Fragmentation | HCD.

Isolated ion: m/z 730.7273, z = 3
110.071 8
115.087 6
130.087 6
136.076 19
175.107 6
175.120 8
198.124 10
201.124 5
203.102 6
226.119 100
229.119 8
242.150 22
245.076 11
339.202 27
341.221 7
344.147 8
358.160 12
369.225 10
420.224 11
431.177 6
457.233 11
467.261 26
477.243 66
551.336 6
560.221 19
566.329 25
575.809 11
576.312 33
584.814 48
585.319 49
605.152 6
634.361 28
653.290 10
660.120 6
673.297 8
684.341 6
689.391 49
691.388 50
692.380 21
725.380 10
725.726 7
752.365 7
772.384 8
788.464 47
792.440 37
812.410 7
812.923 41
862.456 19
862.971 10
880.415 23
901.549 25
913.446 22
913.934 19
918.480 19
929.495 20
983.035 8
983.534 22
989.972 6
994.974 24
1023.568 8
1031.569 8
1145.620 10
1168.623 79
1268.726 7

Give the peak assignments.
H immonium at 110.071 | y1 at 175.120 | a2 at 198.124 | internal LD-CO at 201.124 | b2 at 226.119 | internal LD at 229.119 | internal QL at 242.150 | internal DE at 245.076 | b3 at 339.202 | internal LQV at 341.221 | internal DEV at 344.147 | internal LDE at 358.160 | y3 at 369.225 | b4 at 467.261 | b5 at 566.329 | y12-H2O++ at 575.809 | y12++ at 584.814 | y12++ 13C at 585.319 | y6 at 634.361 | y7 at 691.388 | y8 at 792.440 | y16++ at 812.923 | y17++ at 862.456 | y9 at 929.495 | y19++ at 983.035 | y12 at 1168.623

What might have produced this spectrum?
PQLQVLDEVPAAHTGPPAPPR
Reliability: confident, 99%

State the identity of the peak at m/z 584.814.
The signal at m/z 584.814 is annotated y12++: the last 12 residues (PAAHTGPPAPPR), charge 2+.

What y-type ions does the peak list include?
y1, y3, y6, y7, y8, y9, y12, y16, y17 and y19.

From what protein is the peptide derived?
Leucine-rich repeat-containing protein 56 (LRRC56, Q8IYG6), residues 224 to 244.

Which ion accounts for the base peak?
The peak at m/z 226.119 belongs to b2, i.e. the first 2 residues (PQ), charge 1+.